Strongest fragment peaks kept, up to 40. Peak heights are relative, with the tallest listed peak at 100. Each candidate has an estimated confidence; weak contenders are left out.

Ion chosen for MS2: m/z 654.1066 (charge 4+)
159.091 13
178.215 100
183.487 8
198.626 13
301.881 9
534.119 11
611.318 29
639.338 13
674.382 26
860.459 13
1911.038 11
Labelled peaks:
y6 674.382
y7 860.459
b5 611.318
b10(2+) 639.338
immonium W 159.091
Plausible peptides:
#1 LRPEDPVLK[GG]DLYLSWGTVLER (60%)

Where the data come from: Organism of origin: Homo sapiens. Sample details: strain: HEK293T; material: cells; genotype: mysterin wild type overexpression; extract: K-ε-GG ubiquitin remnant peptide enrichment. Digest: trypsin. Spectra from Orbitrap Fusion Lumos, fragmentation method HCD.